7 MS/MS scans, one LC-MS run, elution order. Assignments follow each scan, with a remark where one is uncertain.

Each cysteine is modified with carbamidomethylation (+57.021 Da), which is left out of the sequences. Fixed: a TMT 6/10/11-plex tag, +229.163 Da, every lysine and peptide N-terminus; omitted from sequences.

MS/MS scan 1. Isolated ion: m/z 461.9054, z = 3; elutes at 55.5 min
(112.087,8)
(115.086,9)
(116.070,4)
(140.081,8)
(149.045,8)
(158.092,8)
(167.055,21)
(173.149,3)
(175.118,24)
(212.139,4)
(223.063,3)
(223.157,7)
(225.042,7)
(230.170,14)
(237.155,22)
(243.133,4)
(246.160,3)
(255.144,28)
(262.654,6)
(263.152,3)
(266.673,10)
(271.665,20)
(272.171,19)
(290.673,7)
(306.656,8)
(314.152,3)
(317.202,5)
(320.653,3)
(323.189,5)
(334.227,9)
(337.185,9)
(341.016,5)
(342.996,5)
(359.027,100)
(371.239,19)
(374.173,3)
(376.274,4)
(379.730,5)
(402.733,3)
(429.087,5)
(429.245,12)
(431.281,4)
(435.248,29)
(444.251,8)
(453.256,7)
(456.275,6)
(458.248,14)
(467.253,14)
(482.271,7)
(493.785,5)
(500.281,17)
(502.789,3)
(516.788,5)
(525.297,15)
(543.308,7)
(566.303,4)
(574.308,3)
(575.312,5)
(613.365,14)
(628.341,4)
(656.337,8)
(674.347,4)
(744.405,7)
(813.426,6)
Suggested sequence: SRS[Phospho]MLEVPR [very high]
Theoretical neutral mass: 1382.6944 Da | Neutral mass: 1382.694 Da | Order not shown by the fragments: none
Fragment assignments:
(112.087,8) [immonium R-17]
(115.086,9) [n/a]
(116.070,4) [n/a]
(140.081,8) [n/a]
(149.045,8) [n/a]
(158.092,8) [y1-17]
(167.055,21) [n/a]
(173.149,3) [n/a]
(175.118,24) [y1]
(212.139,4) [n/a]
(223.063,3) [n/a]
(223.157,7) [n/a]
(225.042,7) [n/a]
(230.170,14) [intact tag]
(237.155,22) [b2(2+)]
(243.133,4) [n/a]
(246.160,3) [n/a]
(255.144,28) [y2-17]
(262.654,6) [n/a]
(263.152,3) [n/a]
(266.673,10) [n/a]
(271.665,20) [b3-98(2+)]
(272.171,19) [y2]
(290.673,7) [n/a]
(306.656,8) [n/a]
(314.152,3) [n/a]
(317.202,5) [b1]
(320.653,3) [b3(2+)]
(323.189,5) [n/a]
(334.227,9) [n/a]
(337.185,9) [b4-98(2+)]
(341.016,5) [n/a]
(342.996,5) [n/a]
(359.027,100) [n/a]
(371.239,19) [y3]
(374.173,3) [int. MLE]
(376.274,4) [n/a]
(379.730,5) [n/a]
(402.733,3) [n/a]
(429.087,5) [n/a]
(429.245,12) [parent-98(3+)]
(431.281,4) [n/a]
(435.248,29) [n/a]
(444.251,8) [n/a]
(453.256,7) [n/a]
(456.275,6) [b2-17]
(458.248,14) [b6-98(2+)]
(467.253,14) [n/a]
(482.271,7) [y4-18]
(493.785,5) [n/a]
(500.281,17) [y4]
(502.789,3) [n/a]
(516.788,5) [n/a]
(525.297,15) [n/a]
(543.308,7) [n/a]
(566.303,4) [n/a]
(574.308,3) [n/a]
(575.312,5) [n/a]
(613.365,14) [y5]
(628.341,4) [n/a]
(656.337,8) [n/a]
(674.347,4) [n/a]
(744.405,7) [y6]
(813.426,6) [y7-98]

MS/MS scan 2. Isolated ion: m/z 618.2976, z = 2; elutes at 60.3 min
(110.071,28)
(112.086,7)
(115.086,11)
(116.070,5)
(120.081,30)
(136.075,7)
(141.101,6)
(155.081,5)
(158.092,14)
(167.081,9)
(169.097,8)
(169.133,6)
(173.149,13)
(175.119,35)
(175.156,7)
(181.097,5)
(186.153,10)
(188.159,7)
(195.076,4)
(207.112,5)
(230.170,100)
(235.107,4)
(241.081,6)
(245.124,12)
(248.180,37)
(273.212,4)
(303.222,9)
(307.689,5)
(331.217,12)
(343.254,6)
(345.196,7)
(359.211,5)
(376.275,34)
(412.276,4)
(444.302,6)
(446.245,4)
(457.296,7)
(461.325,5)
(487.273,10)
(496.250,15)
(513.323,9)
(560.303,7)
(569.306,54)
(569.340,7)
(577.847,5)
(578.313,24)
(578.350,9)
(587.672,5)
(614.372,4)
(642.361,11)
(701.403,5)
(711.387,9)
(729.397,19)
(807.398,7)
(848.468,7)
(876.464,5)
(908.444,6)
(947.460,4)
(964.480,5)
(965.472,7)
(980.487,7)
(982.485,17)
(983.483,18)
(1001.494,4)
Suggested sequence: TLS[Phospho]ESFSR [very high]
Theoretical neutral mass: 1234.5798 Da | Neutral mass: 1234.581 Da | Order not shown by the fragments: S3-E4, S5-S7
Fragment assignments:
(110.071,28) [n/a]
(112.086,7) [immonium R-17]
(115.086,11) [n/a]
(116.070,5) [n/a]
(120.081,30) [immonium F]
(136.075,7) [n/a]
(141.101,6) [n/a]
(155.081,5) [n/a]
(158.092,14) [y1-17]
(167.081,9) [n/a]
(169.097,8) [n/a]
(169.133,6) [n/a]
(173.149,13) [n/a]
(175.119,35) [y1]
(175.156,7) [n/a]
(181.097,5) [n/a]
(186.153,10) [n/a]
(188.159,7) [n/a]
(195.076,4) [n/a]
(207.112,5) [n/a]
(230.170,100) [intact tag]
(235.107,4) [n/a]
(241.081,6) [n/a]
(245.124,12) [y2-17]
(248.180,37) [n/a]
(273.212,4) [n/a]
(303.222,9) [a1]
(307.689,5) [n/a]
(331.217,12) [b1]
(343.254,6) [n/a]
(345.196,7) [n/a]
(359.211,5) [n/a]
(376.275,34) [n/a]
(412.276,4) [n/a]
(444.302,6) [b2]
(446.245,4) [n/a]
(457.296,7) [n/a]
(461.325,5) [n/a]
(487.273,10) [n/a]
(496.250,15) [y4]
(513.323,9) [b3-98]
(560.303,7) [n/a]
(569.306,54) [parent-98(2+)]
(569.340,7) [n/a]
(577.847,5) [n/a]
(578.313,24) [n/a]
(578.350,9) [n/a]
(587.672,5) [n/a]
(614.372,4) [n/a]
(642.361,11) [b4-98]
(701.403,5) [n/a]
(711.387,9) [n/a]
(729.397,19) [b5-98]
(807.398,7) [y7-98]
(848.468,7) [n/a]
(876.464,5) [b6-98]
(908.444,6) [n/a]
(947.460,4) [n/a]
(964.480,5) [n/a]
(965.472,7) [n/a]
(980.487,7) [n/a]
(982.485,17) [n/a]
(983.483,18) [n/a]
(1001.494,4) [n/a]

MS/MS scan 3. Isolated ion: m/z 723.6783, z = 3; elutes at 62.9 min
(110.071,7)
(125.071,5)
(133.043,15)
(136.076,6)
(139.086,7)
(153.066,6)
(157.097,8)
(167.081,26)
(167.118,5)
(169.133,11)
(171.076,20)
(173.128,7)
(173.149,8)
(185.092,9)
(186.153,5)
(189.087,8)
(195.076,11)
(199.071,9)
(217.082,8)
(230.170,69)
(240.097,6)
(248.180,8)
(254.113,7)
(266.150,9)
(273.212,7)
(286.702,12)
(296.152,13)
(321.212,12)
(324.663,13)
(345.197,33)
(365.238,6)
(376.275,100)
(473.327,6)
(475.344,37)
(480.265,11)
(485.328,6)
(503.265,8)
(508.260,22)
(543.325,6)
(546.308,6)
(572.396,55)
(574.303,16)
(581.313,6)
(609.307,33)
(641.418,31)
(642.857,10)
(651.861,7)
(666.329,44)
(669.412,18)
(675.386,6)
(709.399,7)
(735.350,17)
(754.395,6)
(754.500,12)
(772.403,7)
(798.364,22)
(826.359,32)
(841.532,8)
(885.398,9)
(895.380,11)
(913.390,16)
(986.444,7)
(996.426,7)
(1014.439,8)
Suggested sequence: DYTGCSTSESLS[Phospho]PVK [very high]
Theoretical neutral mass: 2168.0114 Da | Neutral mass: 2168.013 Da | Order not shown by the fragments: S8-S12
Fragment assignments:
(110.071,7) [n/a]
(125.071,5) [n/a]
(133.043,15) [immonium C(cam)]
(136.076,6) [immonium Y]
(139.086,7) [n/a]
(153.066,6) [n/a]
(157.097,8) [n/a]
(167.081,26) [n/a]
(167.118,5) [n/a]
(169.133,11) [n/a]
(171.076,20) [int. ST-18]
(173.128,7) [n/a]
(173.149,8) [n/a]
(185.092,9) [n/a]
(186.153,5) [n/a]
(189.087,8) [int. ST]
(195.076,11) [n/a]
(199.071,9) [int. SE-18]
(217.082,8) [int. SE]
(230.170,69) [intact tag]
(240.097,6) [n/a]
(248.180,8) [n/a]
(254.113,7) [n/a]
(266.150,9) [n/a]
(273.212,7) [n/a]
(286.702,12) [y3(2+)]
(296.152,13) [n/a]
(321.212,12) [y4-98(2+)]
(324.663,13) [n/a]
(345.197,33) [b1]
(365.238,6) [n/a]
(376.275,100) [y1]
(473.327,6) [n/a]
(475.344,37) [y2]
(480.265,11) [a2]
(485.328,6) [n/a]
(503.265,8) [n/a]
(508.260,22) [b2]
(543.325,6) [n/a]
(546.308,6) [n/a]
(572.396,55) [y3]
(574.303,16) [n/a]
(581.313,6) [a3]
(609.307,33) [b3]
(641.418,31) [y4-98]
(642.857,10) [n/a]
(651.861,7) [n/a]
(666.329,44) [b4]
(669.412,18) [n/a]
(675.386,6) [n/a]
(709.399,7) [n/a]
(735.350,17) [n/a]
(754.395,6) [n/a]
(754.500,12) [y5-98]
(772.403,7) [n/a]
(798.364,22) [a5]
(826.359,32) [b5]
(841.532,8) [y6-98]
(885.398,9) [a6]
(895.380,11) [b6-18]
(913.390,16) [b6]
(986.444,7) [a7]
(996.426,7) [b7-18]
(1014.439,8) [b7]

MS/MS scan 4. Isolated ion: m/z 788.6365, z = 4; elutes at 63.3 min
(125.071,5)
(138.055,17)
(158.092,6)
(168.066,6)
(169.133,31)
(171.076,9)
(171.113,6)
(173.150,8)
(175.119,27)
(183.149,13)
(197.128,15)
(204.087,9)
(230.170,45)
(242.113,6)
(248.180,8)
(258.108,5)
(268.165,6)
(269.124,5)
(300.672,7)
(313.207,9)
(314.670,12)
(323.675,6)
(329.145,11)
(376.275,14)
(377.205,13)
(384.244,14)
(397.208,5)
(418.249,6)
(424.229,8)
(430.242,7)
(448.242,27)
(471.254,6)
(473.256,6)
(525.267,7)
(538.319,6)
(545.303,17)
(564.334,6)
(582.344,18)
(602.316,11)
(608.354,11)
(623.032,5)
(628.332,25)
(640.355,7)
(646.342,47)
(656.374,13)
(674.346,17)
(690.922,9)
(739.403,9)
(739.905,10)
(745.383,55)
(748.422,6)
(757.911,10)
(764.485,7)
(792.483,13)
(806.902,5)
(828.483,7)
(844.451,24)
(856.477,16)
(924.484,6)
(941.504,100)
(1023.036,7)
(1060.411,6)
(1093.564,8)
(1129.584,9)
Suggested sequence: M[Oxidation]APTPIPTRS[Phospho]PSDSSTASTPVAEQIER [moderate] / M[Oxidation]APTPIPT[Phospho]RSPSDSSTASTPVAEQIER [very low]
The site of the modification is ambiguous.
Neutral mass: 3150.517 Da
Fragment assignments (top candidate):
(125.071,5) [n/a]
(138.055,17) [n/a]
(158.092,6) [y1-17]
(168.066,6) [n/a]
(169.133,31) [int. PV-28]
(171.076,9) [n/a]
(171.113,6) [int. VA]
(173.150,8) [n/a]
(175.119,27) [y1]
(183.149,13) [n/a]
(197.128,15) [int. PV]
(204.087,9) [n/a]
(230.170,45) [intact tag]
(242.113,6) [n/a]
(248.180,8) [n/a]
(258.108,5) [int. EQ]
(268.165,6) [int. PVA]
(269.124,5) [n/a]
(300.672,7) [n/a]
(313.207,9) [n/a]
(314.670,12) [n/a]
(323.675,6) [n/a]
(329.145,11) [int. AEQ]
(376.275,14) [n/a]
(377.205,13) [b1]
(384.244,14) [b2-64]
(397.208,5) [int. PVAE]
(418.249,6) [n/a]
(424.229,8) [n/a]
(430.242,7) [n/a]
(448.242,27) [b2]
(471.254,6) [y8(2+)]
(473.256,6) [n/a]
(525.267,7) [int. PVAEQ]
(538.319,6) [n/a]
(545.303,17) [n/a]
(564.334,6) [n/a]
(582.344,18) [b4-64]
(602.316,11) [n/a]
(608.354,11) [n/a]
(623.032,5) [n/a]
(628.332,25) [b4-18]
(640.355,7) [b10-98(2+)]
(646.342,47) [b4]
(656.374,13) [n/a]
(674.346,17) [y5]
(690.922,9) [n/a]
(739.403,9) [n/a]
(739.905,10) [n/a]
(745.383,55) [y6]
(748.422,6) [n/a]
(757.911,10) [n/a]
(764.485,7) [n/a]
(792.483,13) [b6-64]
(806.902,5) [n/a]
(828.483,7) [a6]
(844.451,24) [y7]
(856.477,16) [b6]
(924.484,6) [y8-17]
(941.504,100) [y8]
(1023.036,7) [n/a]
(1060.411,6) [n/a]
(1093.564,8) [n/a]
(1129.584,9) [y10]

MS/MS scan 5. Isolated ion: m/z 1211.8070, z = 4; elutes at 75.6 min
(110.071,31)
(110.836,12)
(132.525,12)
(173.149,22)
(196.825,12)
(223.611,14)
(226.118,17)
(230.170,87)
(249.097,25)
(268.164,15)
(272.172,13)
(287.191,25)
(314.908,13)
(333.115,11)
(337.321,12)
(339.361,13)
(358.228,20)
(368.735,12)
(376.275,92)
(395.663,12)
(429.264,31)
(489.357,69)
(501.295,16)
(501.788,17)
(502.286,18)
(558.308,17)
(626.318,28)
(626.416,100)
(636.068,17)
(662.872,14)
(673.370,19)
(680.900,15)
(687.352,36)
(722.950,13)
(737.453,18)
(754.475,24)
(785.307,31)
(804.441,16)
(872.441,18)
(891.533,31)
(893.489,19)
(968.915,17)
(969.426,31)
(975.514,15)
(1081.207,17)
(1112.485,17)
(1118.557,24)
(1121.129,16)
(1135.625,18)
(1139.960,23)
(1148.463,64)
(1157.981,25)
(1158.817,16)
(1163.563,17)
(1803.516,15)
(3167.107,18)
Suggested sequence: GAAEEEQQDS[Phospho]GS[Phospho]EPRGDEDDIPLGPQSNVSLLDQHQHLK [very low] / GAAEEEQQDS[Phospho]GSEPRGDEDDIPLGPQSNVS[Phospho]LLDQHQHLK [very low] / GAAEEEQQDS[Phospho]GSEPRGDEDDIPLGPQS[Phospho]NVSLLDQHQHLK [very low] / GAAEEEQQDSGS[Phospho]EPRGDEDDIPLGPQSNVS[Phospho]LLDQHQHLK [very low]
The site of the modification is ambiguous.
Neutral mass: 4843.199 Da
Fragment assignments (top candidate):
(110.071,31) [immonium H]
(110.836,12) [n/a]
(132.525,12) [n/a]
(173.149,22) [n/a]
(196.825,12) [n/a]
(223.611,14) [n/a]
(226.118,17) [int. PQ]
(230.170,87) [intact tag]
(249.097,25) [n/a]
(268.164,15) [int. PLG]
(272.172,13) [n/a]
(287.191,25) [b1]
(314.908,13) [n/a]
(333.115,11) [n/a]
(337.321,12) [n/a]
(339.361,13) [n/a]
(358.228,20) [b2]
(368.735,12) [n/a]
(376.275,92) [y1]
(395.663,12) [n/a]
(429.264,31) [b3]
(489.357,69) [y2]
(501.295,16) [n/a]
(501.788,17) [y6-17(2+)]
(502.286,18) [y6-17(2+) 13C]
(558.308,17) [b4]
(626.318,28) [n/a]
(626.416,100) [y3]
(636.068,17) [n/a]
(662.872,14) [n/a]
(673.370,19) [n/a]
(680.900,15) [y9(2+)]
(687.352,36) [b5]
(722.950,13) [n/a]
(737.453,18) [y4-17]
(754.475,24) [y4]
(785.307,31) [n/a]
(804.441,16) [n/a]
(872.441,18) [n/a]
(891.533,31) [y5]
(893.489,19) [n/a]
(968.915,17) [n/a]
(969.426,31) [n/a]
(975.514,15) [n/a]
(1081.207,17) [n/a]
(1112.485,17) [n/a]
(1118.557,24) [n/a]
(1121.129,16) [n/a]
(1135.625,18) [n/a]
(1139.960,23) [b19-98(2+)]
(1148.463,64) [n/a]
(1157.981,25) [n/a]
(1158.817,16) [n/a]
(1163.563,17) [n/a]
(1803.516,15) [n/a]
(3167.107,18) [n/a]

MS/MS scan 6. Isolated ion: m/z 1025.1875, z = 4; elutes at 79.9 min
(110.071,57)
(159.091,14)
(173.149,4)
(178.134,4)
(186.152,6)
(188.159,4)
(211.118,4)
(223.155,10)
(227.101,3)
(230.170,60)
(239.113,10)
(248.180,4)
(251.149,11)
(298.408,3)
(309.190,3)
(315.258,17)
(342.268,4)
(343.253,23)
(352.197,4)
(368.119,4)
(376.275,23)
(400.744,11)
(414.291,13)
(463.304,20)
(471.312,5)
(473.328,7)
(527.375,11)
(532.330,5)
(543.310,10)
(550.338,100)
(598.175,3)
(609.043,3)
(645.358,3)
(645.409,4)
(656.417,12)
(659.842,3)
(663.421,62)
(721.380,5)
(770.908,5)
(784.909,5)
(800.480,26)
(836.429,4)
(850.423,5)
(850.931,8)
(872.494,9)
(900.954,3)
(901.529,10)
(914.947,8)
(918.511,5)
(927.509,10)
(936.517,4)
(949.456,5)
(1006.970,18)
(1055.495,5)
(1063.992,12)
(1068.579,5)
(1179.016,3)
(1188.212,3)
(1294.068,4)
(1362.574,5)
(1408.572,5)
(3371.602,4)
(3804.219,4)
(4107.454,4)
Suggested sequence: IALESEGRPEEQMES[Phospho]DNCS[Phospho]GGDDDWTHLSSK [very high]
Theoretical neutral mass: 4096.7110 Da | Neutral mass: 4096.721 Da | Order not shown by the fragments: S5-E6, G7-R8, P9-Q12, S15-W25
Fragment assignments:
(110.071,57) [immonium H]
(159.091,14) [immonium W]
(173.149,4) [n/a]
(178.134,4) [n/a]
(186.152,6) [n/a]
(188.159,4) [n/a]
(211.118,4) [int. TH-28]
(223.155,10) [y2-18(2+)]
(227.101,3) [int. PE]
(230.170,60) [intact tag]
(239.113,10) [int. TH]
(248.180,4) [n/a]
(251.149,11) [int. HL]
(298.408,3) [n/a]
(309.190,3) [n/a]
(315.258,17) [a1]
(342.268,4) [n/a]
(343.253,23) [b1]
(352.197,4) [int. THL]
(368.119,4) [n/a]
(376.275,23) [y1]
(400.744,11) [y5(2+)]
(414.291,13) [b2]
(463.304,20) [y2]
(471.312,5) [n/a]
(473.328,7) [n/a]
(527.375,11) [b3]
(532.330,5) [y3-18]
(543.310,10) [b8(2+)]
(550.338,100) [y3]
(598.175,3) [n/a]
(609.043,3) [n/a]
(645.358,3) [n/a]
(645.409,4) [y4-18]
(656.417,12) [b4]
(659.842,3) [n/a]
(663.421,62) [y4]
(721.380,5) [n/a]
(770.908,5) [n/a]
(784.909,5) [b12(2+)]
(800.480,26) [y5]
(836.429,4) [n/a]
(850.423,5) [b13(2+)]
(850.931,8) [b13(2+) 13C]
(872.494,9) [b6]
(900.954,3) [n/a]
(901.529,10) [y6]
(914.947,8) [b14(2+)]
(918.511,5) [n/a]
(927.509,10) [n/a]
(936.517,4) [n/a]
(949.456,5) [b15-98(2+)]
(1006.970,18) [b16-98(2+)]
(1055.495,5) [n/a]
(1063.992,12) [b17-98(2+)]
(1068.579,5) [b8-17]
(1179.016,3) [n/a]
(1188.212,3) [n/a]
(1294.068,4) [n/a]
(1362.574,5) [n/a]
(1408.572,5) [n/a]
(3371.602,4) [n/a]
(3804.219,4) [n/a]
(4107.454,4) [n/a]

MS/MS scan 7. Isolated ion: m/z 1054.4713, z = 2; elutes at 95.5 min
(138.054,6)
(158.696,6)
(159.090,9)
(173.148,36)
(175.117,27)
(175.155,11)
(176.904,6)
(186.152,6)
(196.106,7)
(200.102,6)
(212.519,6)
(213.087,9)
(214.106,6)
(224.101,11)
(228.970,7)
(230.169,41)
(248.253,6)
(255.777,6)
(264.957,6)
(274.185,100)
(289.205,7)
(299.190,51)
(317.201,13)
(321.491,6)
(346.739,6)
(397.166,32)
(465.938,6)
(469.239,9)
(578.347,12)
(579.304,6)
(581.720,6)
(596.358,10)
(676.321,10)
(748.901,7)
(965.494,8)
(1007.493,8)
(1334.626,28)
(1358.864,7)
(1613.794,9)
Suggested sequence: S[Phospho]PLS[Phospho]PTETFSWPDVR [high]
Theoretical neutral mass: 2106.9267 Da | Neutral mass: 2106.928 Da | Order not shown by the fragments: P2-S4, P5-E7, T8-D13
Fragment assignments:
(138.054,6) [n/a]
(158.696,6) [n/a]
(159.090,9) [immonium W]
(173.148,36) [n/a]
(175.117,27) [y1]
(175.155,11) [n/a]
(176.904,6) [n/a]
(186.152,6) [n/a]
(196.106,7) [n/a]
(200.102,6) [n/a]
(212.519,6) [n/a]
(213.087,9) [int. PD]
(214.106,6) [n/a]
(224.101,11) [n/a]
(228.970,7) [n/a]
(230.169,41) [intact tag]
(248.253,6) [n/a]
(255.777,6) [n/a]
(264.957,6) [n/a]
(274.185,100) [y2]
(289.205,7) [n/a]
(299.190,51) [n/a]
(317.201,13) [n/a]
(321.491,6) [n/a]
(346.739,6) [n/a]
(397.166,32) [b1]
(465.938,6) [n/a]
(469.239,9) [y4-17]
(578.347,12) [n/a]
(579.304,6) [a3]
(581.720,6) [n/a]
(596.358,10) [n/a]
(676.321,10) [b4-98]
(748.901,7) [n/a]
(965.494,8) [n/a]
(1007.493,8) [y8]
(1334.626,28) [y11]
(1358.864,7) [n/a]
(1613.794,9) [y14-98]

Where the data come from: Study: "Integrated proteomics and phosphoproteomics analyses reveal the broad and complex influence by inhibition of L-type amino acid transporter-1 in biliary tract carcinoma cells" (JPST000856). The sample is from Homo sapiens. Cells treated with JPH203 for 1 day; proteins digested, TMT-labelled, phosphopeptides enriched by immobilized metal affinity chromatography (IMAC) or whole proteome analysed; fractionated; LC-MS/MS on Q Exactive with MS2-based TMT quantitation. Conditions of this sample: strain: HuCCT1; material: biliary tract cancer cells; extract: IMAC phosphopeptide enrichment. Protein digestion was performed with trypsin. Instrument used: Q Exactive.